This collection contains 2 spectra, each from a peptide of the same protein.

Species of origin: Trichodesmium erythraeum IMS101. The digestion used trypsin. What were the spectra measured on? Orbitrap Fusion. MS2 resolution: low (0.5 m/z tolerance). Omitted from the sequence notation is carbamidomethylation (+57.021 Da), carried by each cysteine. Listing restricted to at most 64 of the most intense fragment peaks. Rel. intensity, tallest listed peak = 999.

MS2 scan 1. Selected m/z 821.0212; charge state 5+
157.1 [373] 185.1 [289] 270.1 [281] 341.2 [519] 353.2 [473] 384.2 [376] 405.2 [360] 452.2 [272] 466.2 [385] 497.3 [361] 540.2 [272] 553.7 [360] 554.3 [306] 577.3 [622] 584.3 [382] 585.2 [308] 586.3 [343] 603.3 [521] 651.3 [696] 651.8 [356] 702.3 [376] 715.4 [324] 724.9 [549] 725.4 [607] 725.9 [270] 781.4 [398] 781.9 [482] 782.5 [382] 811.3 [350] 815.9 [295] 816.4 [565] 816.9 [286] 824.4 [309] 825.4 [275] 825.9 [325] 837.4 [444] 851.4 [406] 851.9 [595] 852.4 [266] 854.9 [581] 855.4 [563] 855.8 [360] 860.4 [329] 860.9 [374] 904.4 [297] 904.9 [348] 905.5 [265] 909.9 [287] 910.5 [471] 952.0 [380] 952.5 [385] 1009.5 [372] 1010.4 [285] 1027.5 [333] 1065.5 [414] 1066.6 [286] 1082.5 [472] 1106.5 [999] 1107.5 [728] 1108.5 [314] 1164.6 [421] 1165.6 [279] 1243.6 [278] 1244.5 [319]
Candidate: AIAQLKPDVEVHFISAVTENMVSGHAIHPGDFLTASNGK
ID confidence: 99%
Ion assignments: 157.1 -> a2, 185.1 -> b2, 384.2 -> b4, 405.2 -> y4, 497.3 -> b5, 577.3 -> y6, 651.3 -> b12++, 724.9 -> b13++, 781.4 -> b14++, 815.9 -> b15-H2O++, 837.4 -> y8 or b8, 860.4 -> b16++, 904.4 -> y18++, 909.9 -> b17++, 952.5 -> y9, 1009.5 -> y10, 1010.4 -> y10 isotope, 1027.5 -> y20++, 1065.5 -> b10, 1066.6 -> b10 isotope, 1106.5 -> y11, 1107.5 -> y11 isotope, 1164.6 -> b11, 1165.6 -> b11 isotope, 1243.6 -> y12

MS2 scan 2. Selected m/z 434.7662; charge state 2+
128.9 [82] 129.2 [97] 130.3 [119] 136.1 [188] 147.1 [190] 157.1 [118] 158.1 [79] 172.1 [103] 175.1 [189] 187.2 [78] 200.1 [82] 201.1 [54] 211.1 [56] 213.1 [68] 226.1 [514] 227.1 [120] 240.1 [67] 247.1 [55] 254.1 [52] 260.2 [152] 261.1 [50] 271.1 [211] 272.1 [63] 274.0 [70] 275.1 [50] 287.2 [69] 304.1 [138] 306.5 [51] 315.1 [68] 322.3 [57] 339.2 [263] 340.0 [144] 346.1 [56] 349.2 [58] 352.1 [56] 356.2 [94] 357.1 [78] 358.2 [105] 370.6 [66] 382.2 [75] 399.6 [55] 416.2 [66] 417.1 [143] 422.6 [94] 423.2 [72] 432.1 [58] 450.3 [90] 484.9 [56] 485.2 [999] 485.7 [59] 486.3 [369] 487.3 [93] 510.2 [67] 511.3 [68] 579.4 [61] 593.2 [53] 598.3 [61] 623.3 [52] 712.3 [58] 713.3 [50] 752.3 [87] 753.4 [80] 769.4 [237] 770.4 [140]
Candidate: VGNIPQLK
ID confidence: 99%
Ion assignments: 129.2 -> a2 or y1-H2O, 147.1 -> y1, 157.1 -> b2, 254.1 -> b3-NH3, 260.2 -> y2, 271.1 -> b3, 356.2 -> a4, 485.2 -> y4, 598.3 -> y5, 769.4 -> y7, 770.4 -> y7 isotope

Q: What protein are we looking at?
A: Probable cytosol aminopeptidase (pepA, Q11A96).

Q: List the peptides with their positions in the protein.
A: VGNIPQLK (5-12), AIAQLKPDVEVHFISAVTENMVSGHAIHPGDFLTASNGK (303-341).

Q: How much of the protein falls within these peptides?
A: The sequence coverage is 47 of 496 residues, equal to 9%.